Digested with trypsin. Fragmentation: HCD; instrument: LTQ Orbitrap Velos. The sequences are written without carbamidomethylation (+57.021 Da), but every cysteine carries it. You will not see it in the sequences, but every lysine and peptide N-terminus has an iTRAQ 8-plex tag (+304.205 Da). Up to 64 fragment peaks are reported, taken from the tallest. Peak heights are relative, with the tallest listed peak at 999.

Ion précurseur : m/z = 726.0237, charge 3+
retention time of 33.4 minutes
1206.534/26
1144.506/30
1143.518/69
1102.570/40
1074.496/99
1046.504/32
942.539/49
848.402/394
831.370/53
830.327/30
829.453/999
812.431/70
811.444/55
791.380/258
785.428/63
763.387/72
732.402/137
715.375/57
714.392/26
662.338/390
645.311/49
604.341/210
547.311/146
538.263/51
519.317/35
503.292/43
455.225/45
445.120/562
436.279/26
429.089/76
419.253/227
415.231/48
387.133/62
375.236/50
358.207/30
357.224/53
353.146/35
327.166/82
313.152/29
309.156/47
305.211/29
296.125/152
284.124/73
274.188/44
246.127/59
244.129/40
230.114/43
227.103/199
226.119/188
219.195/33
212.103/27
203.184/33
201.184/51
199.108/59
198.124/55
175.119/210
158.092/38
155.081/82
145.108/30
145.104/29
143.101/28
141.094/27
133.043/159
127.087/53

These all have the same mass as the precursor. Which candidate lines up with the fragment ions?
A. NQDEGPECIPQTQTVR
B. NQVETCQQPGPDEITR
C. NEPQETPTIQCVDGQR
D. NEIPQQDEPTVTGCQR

Answer: A
The b and y ions that match come to 16 for A, 3 for B, 2 for C and 2 for D.

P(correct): 99%
Fragment matches: 127.087 is int GP-CO | 133.043 is C(cam) immonium | 155.081 is int GP | 158.092 is y1-NH3 | 175.119 is y1 | 198.124 is int PQ-CO | 199.108 is int PE-CO | 212.103 is int QT-H2O | 226.119 is int PQ | 227.103 is int PE | 230.114 is int QT | 274.188 is y2 | 284.124 is int EGP | 305.211 is whole tag | 309.156 is int PQT-H2O | 327.166 is int PQT | 357.224 is y3-H2O | 358.207 is y3-NH3 | 375.236 is y3 | 387.133 is int PEC | 415.231 is y7++ | 419.253 is b1 | 455.225 is int PQTQ | 503.292 is y4 | 519.317 is a2 | 547.311 is b2 | 604.341 is y5 | 645.311 is b3-NH3 | 662.338 is b3 | 714.392 is y6-H2O | 715.375 is y6-NH3 | 732.402 is y6 | 763.387 is a4 | 791.380 is b4 | 811.444 is y7-H2O | 812.431 is y7-NH3 | 829.453 is y7 | 831.370 is b5-NH3 | 848.402 is b5 | 942.539 is y8 | 1046.504 is a7 | 1074.496 is b7 | 1102.570 is y9